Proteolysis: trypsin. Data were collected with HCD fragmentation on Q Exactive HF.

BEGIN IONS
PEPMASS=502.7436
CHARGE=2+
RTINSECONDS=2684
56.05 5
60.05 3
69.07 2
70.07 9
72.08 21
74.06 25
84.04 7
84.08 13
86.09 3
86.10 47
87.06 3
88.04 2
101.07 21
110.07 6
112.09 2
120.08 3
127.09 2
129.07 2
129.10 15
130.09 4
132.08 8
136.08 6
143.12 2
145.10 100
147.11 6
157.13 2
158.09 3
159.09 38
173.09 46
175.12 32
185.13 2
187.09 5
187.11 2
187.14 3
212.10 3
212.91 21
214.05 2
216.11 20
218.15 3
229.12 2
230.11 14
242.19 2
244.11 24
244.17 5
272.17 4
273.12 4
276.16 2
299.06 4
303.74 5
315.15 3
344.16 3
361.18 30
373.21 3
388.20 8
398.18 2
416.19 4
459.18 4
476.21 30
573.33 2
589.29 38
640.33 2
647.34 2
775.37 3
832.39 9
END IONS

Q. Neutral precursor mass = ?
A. A neutral mass of 1003.473 Da follows from (m/z − 1.00728) × 2.

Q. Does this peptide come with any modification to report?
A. No modification to report.

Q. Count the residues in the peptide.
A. It has 9 residues.

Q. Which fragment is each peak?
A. 175.12 [y1 +R], 361.18 [y3 +AD], 476.21 [y4 +D], 589.29 [y5 +I], 775.37 [y6 +W], 832.39 [y7 +G], 173.09 [b2 +TA], 230.11 [b3 +G], 416.19 [b4 +W], 158.09 [y1-NH3], 273.12 [y2-NH3], 344.16 [y3-NH3], 459.18 [y4-NH3], 212.10 [b3-H2O], 398.18 [b4-H2O], 74.06 [a1], 145.10 [a2], 388.20 [a4], 101.07 [int. AG-CO], 129.07 [int. AG], 216.11 [int. GW-CO], 229.12 [int. ID], 244.11 [int. GW], 315.15 [int. AGW], 86.10 [Imm-L/I], 88.04 [Imm-D], 112.09 [Imm-R-NH3], 159.09 [Imm-W]

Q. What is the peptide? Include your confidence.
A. {"TAGWIDADR": "confident"}